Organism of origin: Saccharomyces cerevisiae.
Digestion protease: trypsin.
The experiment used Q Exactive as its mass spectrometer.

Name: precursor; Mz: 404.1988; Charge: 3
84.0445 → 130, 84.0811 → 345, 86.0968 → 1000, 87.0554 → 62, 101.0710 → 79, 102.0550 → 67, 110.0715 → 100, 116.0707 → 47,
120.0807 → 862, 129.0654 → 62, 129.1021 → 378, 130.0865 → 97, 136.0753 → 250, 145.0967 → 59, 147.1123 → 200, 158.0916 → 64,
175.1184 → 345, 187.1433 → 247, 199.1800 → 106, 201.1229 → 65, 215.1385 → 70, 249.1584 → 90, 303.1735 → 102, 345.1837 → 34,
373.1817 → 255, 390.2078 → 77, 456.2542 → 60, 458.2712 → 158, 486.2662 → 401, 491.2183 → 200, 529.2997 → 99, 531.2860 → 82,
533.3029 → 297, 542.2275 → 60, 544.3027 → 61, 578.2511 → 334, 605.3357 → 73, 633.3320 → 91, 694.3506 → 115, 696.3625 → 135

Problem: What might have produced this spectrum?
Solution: SRELFSSNDR (99%)

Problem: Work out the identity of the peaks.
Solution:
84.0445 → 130 imm. E-H2O, 84.0811 → 345 unknown, 86.0968 → 1000 imm. L/I, 87.0554 → 62 imm. N, 101.0710 → 79 unknown, 102.0550 → 67 imm. E, 110.0715 → 100 unknown, 116.0707 → 47 unknown,
120.0807 → 862 imm. F, 129.0654 → 62 unknown, 129.1021 → 378 unknown, 130.0865 → 97 unknown, 136.0753 → 250 unknown, 145.0967 → 59 unknown, 147.1123 → 200 unknown, 158.0916 → 64 y1-NH3,
175.1184 → 345 y1, 187.1433 → 247 unknown, 199.1800 → 106 unknown, 201.1229 → 65 unknown, 215.1385 → 70 unknown, 249.1584 → 90 unknown, 303.1735 → 102 unknown, 345.1837 → 34 a3,
373.1817 → 255 b3, 390.2078 → 77 unknown, 456.2542 → 60 unknown, 458.2712 → 158 a4, 486.2662 → 401 b4, 491.2183 → 200 y4, 529.2997 → 99 unknown, 531.2860 → 82 unknown,
533.3029 → 297 unknown, 542.2275 → 60 unknown, 544.3027 → 61 unknown, 578.2511 → 334 y5, 605.3357 → 73 a5, 633.3320 → 91 b5, 694.3506 → 115 unknown, 696.3625 → 135 unknown

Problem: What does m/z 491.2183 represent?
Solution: m/z 491.2183 is due to y4, that is, the last 4 residues (SNDR), charge 1+.